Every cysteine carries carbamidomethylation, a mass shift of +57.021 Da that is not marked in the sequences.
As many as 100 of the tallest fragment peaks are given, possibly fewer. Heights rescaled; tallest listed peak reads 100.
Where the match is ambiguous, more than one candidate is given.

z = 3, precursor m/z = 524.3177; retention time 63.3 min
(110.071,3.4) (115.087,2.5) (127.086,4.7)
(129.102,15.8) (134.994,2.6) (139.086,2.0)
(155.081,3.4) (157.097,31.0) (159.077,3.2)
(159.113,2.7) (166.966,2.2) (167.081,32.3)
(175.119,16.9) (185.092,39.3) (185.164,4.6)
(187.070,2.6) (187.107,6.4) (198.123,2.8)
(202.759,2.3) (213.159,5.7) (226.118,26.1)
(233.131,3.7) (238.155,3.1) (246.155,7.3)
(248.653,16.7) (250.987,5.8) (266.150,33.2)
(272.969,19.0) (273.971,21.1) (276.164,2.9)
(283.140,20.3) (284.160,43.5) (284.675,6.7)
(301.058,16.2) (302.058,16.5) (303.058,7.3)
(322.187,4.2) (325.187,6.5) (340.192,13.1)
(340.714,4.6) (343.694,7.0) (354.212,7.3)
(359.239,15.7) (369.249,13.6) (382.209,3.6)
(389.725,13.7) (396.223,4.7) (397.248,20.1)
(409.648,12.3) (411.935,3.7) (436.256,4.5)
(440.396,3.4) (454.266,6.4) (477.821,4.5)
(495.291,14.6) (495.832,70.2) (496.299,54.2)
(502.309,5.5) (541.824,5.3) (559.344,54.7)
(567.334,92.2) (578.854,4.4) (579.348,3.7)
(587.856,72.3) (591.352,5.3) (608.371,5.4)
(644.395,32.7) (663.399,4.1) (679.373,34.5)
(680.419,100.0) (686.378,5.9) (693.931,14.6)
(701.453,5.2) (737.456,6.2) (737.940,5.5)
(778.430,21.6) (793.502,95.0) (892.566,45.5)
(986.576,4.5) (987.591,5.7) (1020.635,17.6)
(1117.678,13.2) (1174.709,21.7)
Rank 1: PSVIGPQVLLAHLAR
Reliability: near certain, 99%
Next best: nothing close
Intensity explained: 75% | Bond coverage: 14 of 14 | Protein: Cytochrome P450 2U1 (CYP2U1, Q7Z449) | Order taken from the database: none
Peaks accounted for: y6 (680.419); y7 (793.502); y5 (567.334); y11(2+) (587.856); y10(2+) (559.344); y4 (496.299); y8 (892.566); b3 (284.160); b2 (185.092); b7 (679.373); b3-18 (266.150); y12(2+) (644.395); b2-18 (167.081); a2 (157.097); internal-PQ (226.118); y11 (1174.709); internal-GPQ (283.140); b4 (397.248); y9 (1020.635); y1 (175.119); y4(2+) (248.653); y3 (359.239); y13(2+) (693.931); a4 (369.249); y10 (1117.678); y2 (246.155); internal-PQV (325.187); internal-SV (187.107); b5 (454.266); y14(2+) (737.456); internal-VI (213.159); b10-17 (987.591); y9-17(2+) (502.309); internal-GP-28 (127.086); internal-IGPQ (396.223); internal-VI-28 (185.164); y6(2+) (340.714); b5-18 (436.256); internal-LAH (322.187); b13(2+) (663.399); y11-17(2+) (579.348); internal-GPQV (382.209); immonium H (110.071); internal-GP (155.081); internal-PQ-28 (198.123); internal-SV-28 (159.113)

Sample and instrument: Species of origin: Homo sapiens. Peptide fragmentation: HCD.